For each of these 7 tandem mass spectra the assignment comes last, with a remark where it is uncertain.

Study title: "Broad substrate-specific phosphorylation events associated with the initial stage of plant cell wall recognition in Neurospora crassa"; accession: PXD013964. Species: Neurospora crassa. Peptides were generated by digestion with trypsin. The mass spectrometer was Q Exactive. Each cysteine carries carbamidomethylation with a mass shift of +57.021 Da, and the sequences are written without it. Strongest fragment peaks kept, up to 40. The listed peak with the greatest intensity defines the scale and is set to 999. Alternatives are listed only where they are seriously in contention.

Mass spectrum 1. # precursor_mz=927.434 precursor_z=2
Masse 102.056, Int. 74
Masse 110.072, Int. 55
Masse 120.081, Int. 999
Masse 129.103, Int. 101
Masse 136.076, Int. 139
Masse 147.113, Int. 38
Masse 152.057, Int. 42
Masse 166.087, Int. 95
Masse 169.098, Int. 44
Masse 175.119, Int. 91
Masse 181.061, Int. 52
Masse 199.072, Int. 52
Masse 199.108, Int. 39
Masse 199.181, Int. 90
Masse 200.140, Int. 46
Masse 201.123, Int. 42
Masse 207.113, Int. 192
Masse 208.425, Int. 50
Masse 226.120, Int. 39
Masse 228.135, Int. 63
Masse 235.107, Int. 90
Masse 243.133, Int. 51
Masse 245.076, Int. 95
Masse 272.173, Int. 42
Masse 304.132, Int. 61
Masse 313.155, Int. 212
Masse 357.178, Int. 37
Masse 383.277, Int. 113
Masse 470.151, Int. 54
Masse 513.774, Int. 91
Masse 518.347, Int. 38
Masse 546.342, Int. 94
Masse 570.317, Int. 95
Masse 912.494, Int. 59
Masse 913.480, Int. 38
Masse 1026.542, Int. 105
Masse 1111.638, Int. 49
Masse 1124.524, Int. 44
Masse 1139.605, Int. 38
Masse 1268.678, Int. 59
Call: KAS(+79.97)HPKLDYSQVDER at M+1
Chance of being right: 35%
Not ruled out: something unlisted (prob. 65%)
Interpreted peaks:
Masse 102.056, Int. 74 <imm(E)>
Masse 110.072, Int. 55 <imm(H)>
Masse 120.081, Int. 999 <n/a>
Masse 129.103, Int. 101 <n/a>
Masse 136.076, Int. 139 <imm(Y)>
Masse 147.113, Int. 38 <n/a>
Masse 152.057, Int. 42 <n/a>
Masse 166.087, Int. 95 <n/a>
Masse 169.098, Int. 44 <n/a>
Masse 175.119, Int. 91 <y1>
Masse 181.061, Int. 52 <n/a>
Masse 199.072, Int. 52 <n/a>
Masse 199.108, Int. 39 <n/a>
Masse 199.181, Int. 90 <n/a>
Masse 200.140, Int. 46 <b2>
Masse 201.123, Int. 42 <n/a>
Masse 207.113, Int. 192 <n/a>
Masse 208.425, Int. 50 <n/a>
Masse 226.120, Int. 39 <n/a>
Masse 228.135, Int. 63 <n/a>
Masse 235.107, Int. 90 <n/a>
Masse 243.133, Int. 51 <n/a>
Masse 245.076, Int. 95 <n/a>
Masse 272.173, Int. 42 <n/a>
Masse 304.132, Int. 61 <n/a>
Masse 313.155, Int. 212 <n/a>
Masse 357.178, Int. 37 <n/a>
Masse 383.277, Int. 113 <n/a>
Masse 470.151, Int. 54 <n/a>
Masse 513.774, Int. 91 <n/a>
Masse 518.347, Int. 38 <n/a>
Masse 546.342, Int. 94 <n/a>
Masse 570.317, Int. 95 <n/a>
Masse 912.494, Int. 59 <n/a>
Masse 913.480, Int. 38 <n/a>
Masse 1026.542, Int. 105 <n/a>
Masse 1111.638, Int. 49 <n/a>
Masse 1124.524, Int. 44 <y9>
Masse 1139.605, Int. 38 <n/a>
Masse 1268.678, Int. 59 <n/a>

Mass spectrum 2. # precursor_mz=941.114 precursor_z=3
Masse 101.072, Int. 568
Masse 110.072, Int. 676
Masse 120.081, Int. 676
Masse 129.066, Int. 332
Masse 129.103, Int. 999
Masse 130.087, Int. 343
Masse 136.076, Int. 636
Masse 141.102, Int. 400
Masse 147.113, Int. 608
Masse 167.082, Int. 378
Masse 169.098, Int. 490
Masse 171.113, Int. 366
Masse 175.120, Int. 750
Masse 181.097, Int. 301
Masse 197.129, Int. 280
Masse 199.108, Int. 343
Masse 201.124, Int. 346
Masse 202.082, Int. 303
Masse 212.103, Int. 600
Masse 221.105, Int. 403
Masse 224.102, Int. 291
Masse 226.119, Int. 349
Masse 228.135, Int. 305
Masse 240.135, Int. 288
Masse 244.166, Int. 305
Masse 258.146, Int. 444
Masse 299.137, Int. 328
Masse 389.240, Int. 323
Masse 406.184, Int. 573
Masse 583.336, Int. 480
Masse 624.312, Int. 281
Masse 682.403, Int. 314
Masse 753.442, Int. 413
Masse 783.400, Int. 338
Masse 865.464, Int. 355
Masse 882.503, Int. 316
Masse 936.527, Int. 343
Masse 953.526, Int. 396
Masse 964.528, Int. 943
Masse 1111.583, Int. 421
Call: NAHTPTPTVAGQPNS(+79.97)N(+0.98)GSVAHQAIIEK at M+1
Chance of being right: 30%
Not ruled out: NAHT(+79.97)PTPTVAGQPNSNGSVAHQAIIEK at M+2 (prob. 10%); NAHTPTPTVAGQPN(+0.98)S(+79.97)NGSVAHQAIIEK at M+1 (prob. 10%); something unlisted (prob. 50%)
Interpreted peaks for the leading candidate:
Masse 101.072, Int. 568 <imm(Q)>
Masse 110.072, Int. 676 <imm(H)>
Masse 120.081, Int. 676 <n/a>
Masse 129.066, Int. 332 <n/a>
Masse 129.103, Int. 999 <y1-H2O>
Masse 130.087, Int. 343 <y1-NH3>
Masse 136.076, Int. 636 <n/a>
Masse 141.102, Int. 400 <n/a>
Masse 147.113, Int. 608 <y1>
Masse 167.082, Int. 378 <n/a>
Masse 169.098, Int. 490 <n/a>
Masse 171.113, Int. 366 <n/a>
Masse 175.120, Int. 750 <n/a>
Masse 181.097, Int. 301 <n/a>
Masse 197.129, Int. 280 <n/a>
Masse 199.108, Int. 343 <n/a>
Masse 201.124, Int. 346 <n/a>
Masse 202.082, Int. 303 <n/a>
Masse 212.103, Int. 600 <n/a>
Masse 221.105, Int. 403 <n/a>
Masse 224.102, Int. 291 <n/a>
Masse 226.119, Int. 349 <n/a>
Masse 228.135, Int. 305 <n/a>
Masse 240.135, Int. 288 <n/a>
Masse 244.166, Int. 305 <n/a>
Masse 258.146, Int. 444 <y2-H2O>
Masse 299.137, Int. 328 <n/a>
Masse 389.240, Int. 323 <y3>
Masse 406.184, Int. 573 <b4-H2O>
Masse 583.336, Int. 480 <n/a>
Masse 624.312, Int. 281 <n/a>
Masse 682.403, Int. 314 <n/a>
Masse 753.442, Int. 413 <n/a>
Masse 783.400, Int. 338 <n/a>
Masse 865.464, Int. 355 <n/a>
Masse 882.503, Int. 316 <n/a>
Masse 936.527, Int. 343 <n/a>
Masse 953.526, Int. 396 <n/a>
Masse 964.528, Int. 943 <n/a>
Masse 1111.583, Int. 421 <n/a>

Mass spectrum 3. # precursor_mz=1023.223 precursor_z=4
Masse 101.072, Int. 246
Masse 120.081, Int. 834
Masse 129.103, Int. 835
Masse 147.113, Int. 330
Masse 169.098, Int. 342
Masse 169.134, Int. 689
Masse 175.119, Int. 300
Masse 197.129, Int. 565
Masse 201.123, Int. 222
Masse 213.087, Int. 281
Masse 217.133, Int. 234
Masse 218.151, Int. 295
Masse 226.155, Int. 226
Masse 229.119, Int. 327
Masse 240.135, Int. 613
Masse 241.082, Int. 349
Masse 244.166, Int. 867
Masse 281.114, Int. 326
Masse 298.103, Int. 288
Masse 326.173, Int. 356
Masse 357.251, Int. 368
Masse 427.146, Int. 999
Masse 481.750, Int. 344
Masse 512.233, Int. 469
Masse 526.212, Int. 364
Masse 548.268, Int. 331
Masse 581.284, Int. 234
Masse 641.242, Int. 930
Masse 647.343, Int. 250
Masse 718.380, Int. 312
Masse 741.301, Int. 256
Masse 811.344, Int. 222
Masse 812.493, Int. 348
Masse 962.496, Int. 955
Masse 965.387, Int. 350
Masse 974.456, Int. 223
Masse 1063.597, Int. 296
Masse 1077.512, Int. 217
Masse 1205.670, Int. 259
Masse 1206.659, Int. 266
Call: no peptide assigned

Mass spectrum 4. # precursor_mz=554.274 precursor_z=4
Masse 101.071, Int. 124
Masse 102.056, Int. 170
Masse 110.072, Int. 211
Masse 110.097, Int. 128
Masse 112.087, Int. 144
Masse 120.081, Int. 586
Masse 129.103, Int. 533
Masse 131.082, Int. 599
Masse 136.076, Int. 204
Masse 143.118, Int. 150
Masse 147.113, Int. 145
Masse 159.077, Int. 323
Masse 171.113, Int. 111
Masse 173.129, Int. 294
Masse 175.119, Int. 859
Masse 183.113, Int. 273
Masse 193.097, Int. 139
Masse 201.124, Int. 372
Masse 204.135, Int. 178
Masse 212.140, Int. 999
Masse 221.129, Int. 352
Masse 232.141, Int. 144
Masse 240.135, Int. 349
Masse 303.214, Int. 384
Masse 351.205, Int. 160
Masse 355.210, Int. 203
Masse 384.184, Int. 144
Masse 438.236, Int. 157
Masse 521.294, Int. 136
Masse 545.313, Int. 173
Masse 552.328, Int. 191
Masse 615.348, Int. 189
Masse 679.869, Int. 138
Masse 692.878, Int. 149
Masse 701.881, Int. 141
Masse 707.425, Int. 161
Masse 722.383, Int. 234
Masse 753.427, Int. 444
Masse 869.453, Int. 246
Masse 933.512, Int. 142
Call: no confident match

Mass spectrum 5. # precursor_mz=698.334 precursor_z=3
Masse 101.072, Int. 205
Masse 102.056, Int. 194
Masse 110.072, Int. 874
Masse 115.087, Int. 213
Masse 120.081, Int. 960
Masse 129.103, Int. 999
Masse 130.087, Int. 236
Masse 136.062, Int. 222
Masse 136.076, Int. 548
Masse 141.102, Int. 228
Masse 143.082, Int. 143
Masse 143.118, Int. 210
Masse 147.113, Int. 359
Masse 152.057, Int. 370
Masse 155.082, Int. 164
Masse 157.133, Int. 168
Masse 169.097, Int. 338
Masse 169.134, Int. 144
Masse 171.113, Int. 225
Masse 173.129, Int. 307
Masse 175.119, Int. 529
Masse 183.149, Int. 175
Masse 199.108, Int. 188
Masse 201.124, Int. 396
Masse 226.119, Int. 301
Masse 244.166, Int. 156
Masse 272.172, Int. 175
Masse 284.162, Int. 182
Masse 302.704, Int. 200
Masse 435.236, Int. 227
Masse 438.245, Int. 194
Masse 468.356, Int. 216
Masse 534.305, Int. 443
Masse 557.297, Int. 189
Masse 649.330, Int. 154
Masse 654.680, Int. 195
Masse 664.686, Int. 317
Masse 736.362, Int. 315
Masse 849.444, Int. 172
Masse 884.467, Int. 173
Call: unassigned

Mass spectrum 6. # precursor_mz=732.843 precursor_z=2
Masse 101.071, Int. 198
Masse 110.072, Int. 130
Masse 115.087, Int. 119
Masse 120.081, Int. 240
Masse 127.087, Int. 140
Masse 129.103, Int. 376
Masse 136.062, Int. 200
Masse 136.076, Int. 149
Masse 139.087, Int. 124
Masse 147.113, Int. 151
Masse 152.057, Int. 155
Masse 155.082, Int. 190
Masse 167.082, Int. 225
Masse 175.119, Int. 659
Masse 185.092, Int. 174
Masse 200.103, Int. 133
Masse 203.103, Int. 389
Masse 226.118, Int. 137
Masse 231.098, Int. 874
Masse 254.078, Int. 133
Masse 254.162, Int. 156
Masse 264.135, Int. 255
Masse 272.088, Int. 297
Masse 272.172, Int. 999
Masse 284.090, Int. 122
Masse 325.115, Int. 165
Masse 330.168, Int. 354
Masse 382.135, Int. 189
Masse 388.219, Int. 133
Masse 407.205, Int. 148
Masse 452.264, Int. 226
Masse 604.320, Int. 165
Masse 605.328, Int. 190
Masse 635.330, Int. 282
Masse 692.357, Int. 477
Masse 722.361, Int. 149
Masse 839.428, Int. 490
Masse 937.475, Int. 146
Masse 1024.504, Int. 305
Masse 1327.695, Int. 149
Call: TEVVEQDLPT(+79.97)PR at M+1
Chance of being right: 99%
Interpreted peaks:
Masse 101.071, Int. 198 <imm(Q)>
Masse 110.072, Int. 130 <n/a>
Masse 115.087, Int. 119 <n/a>
Masse 120.081, Int. 240 <n/a>
Masse 127.087, Int. 140 <n/a>
Masse 129.103, Int. 376 <n/a>
Masse 136.062, Int. 200 <n/a>
Masse 136.076, Int. 149 <n/a>
Masse 139.087, Int. 124 <n/a>
Masse 147.113, Int. 151 <n/a>
Masse 152.057, Int. 155 <n/a>
Masse 155.082, Int. 190 <n/a>
Masse 167.082, Int. 225 <n/a>
Masse 175.119, Int. 659 <y1>
Masse 185.092, Int. 174 <n/a>
Masse 200.103, Int. 133 <n/a>
Masse 203.103, Int. 389 <a2>
Masse 226.118, Int. 137 <n/a>
Masse 231.098, Int. 874 <b2>
Masse 254.078, Int. 133 <n/a>
Masse 254.162, Int. 156 <y2-H2O>
Masse 264.135, Int. 255 <n/a>
Masse 272.088, Int. 297 <n/a>
Masse 272.172, Int. 999 <y2>
Masse 284.090, Int. 122 <n/a>
Masse 325.115, Int. 165 <n/a>
Masse 330.168, Int. 354 <b3>
Masse 382.135, Int. 189 <n/a>
Masse 388.219, Int. 133 <n/a>
Masse 407.205, Int. 148 <n/a>
Masse 452.264, Int. 226 <y4-H3PO4>
Masse 604.320, Int. 165 <n/a>
Masse 605.328, Int. 190 <n/a>
Masse 635.330, Int. 282 <n/a>
Masse 692.357, Int. 477 <n/a>
Masse 722.361, Int. 149 <n/a>
Masse 839.428, Int. 490 <n/a>
Masse 937.475, Int. 146 <y8-H3PO4>
Masse 1024.504, Int. 305 <n/a>
Masse 1327.695, Int. 149 <n/a>

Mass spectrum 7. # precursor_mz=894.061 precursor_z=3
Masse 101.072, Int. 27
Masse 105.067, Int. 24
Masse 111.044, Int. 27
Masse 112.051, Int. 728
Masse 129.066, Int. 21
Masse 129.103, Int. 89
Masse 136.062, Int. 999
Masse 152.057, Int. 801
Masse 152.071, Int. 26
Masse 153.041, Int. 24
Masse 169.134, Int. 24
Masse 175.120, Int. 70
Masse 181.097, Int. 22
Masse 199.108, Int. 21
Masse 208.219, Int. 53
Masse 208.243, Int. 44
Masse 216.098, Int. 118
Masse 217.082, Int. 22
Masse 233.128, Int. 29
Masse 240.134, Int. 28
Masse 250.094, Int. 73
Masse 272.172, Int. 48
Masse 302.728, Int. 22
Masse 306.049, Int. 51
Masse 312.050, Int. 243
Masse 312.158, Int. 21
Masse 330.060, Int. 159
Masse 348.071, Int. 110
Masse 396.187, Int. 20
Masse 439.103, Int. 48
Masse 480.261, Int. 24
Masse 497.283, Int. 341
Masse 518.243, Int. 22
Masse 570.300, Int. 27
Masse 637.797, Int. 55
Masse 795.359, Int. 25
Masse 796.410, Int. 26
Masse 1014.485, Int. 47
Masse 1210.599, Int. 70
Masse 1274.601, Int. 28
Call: SQPT(+79.97)PTQSAGNGAQPYNM(+15.99)QQPPQR at M+1
Chance of being right: 50%
Not ruled out: SQPTPTQS(+79.97)AGNGAQPYNM(+15.99)QQPPQR at M+1 (prob. 15%); SQPTPT(+79.97)QSAGNGAQPYNM(+15.99)QQPPQR at M+1 (prob. 10%); something unlisted (prob. 25%)
Same sequence; the site is what is uncertain.
Interpreted peaks for the leading candidate:
Masse 101.072, Int. 27 <imm(Q)>
Masse 105.067, Int. 24 <n/a>
Masse 111.044, Int. 27 <n/a>
Masse 112.051, Int. 728 <n/a>
Masse 129.066, Int. 21 <n/a>
Masse 129.103, Int. 89 <n/a>
Masse 136.062, Int. 999 <n/a>
Masse 152.057, Int. 801 <n/a>
Masse 152.071, Int. 26 <n/a>
Masse 153.041, Int. 24 <n/a>
Masse 169.134, Int. 24 <n/a>
Masse 175.120, Int. 70 <y1>
Masse 181.097, Int. 22 <n/a>
Masse 199.108, Int. 21 <n/a>
Masse 208.219, Int. 53 <n/a>
Masse 208.243, Int. 44 <n/a>
Masse 216.098, Int. 118 <b2>
Masse 217.082, Int. 22 <n/a>
Masse 233.128, Int. 29 <n/a>
Masse 240.134, Int. 28 <n/a>
Masse 250.094, Int. 73 <n/a>
Masse 272.172, Int. 48 <n/a>
Masse 302.728, Int. 22 <n/a>
Masse 306.049, Int. 51 <n/a>
Masse 312.050, Int. 243 <n/a>
Masse 312.158, Int. 21 <n/a>
Masse 330.060, Int. 159 <n/a>
Masse 348.071, Int. 110 <n/a>
Masse 396.187, Int. 20 <b4-H3PO4>
Masse 439.103, Int. 48 <n/a>
Masse 480.261, Int. 24 <y4-NH3>
Masse 497.283, Int. 341 <y4>
Masse 518.243, Int. 22 <n/a>
Masse 570.300, Int. 27 <n/a>
Masse 637.797, Int. 55 <y10++>
Masse 795.359, Int. 25 <n/a>
Masse 796.410, Int. 26 <n/a>
Masse 1014.485, Int. 47 <y8>
Masse 1210.599, Int. 70 <y10-CH4SO>
Masse 1274.601, Int. 28 <y10>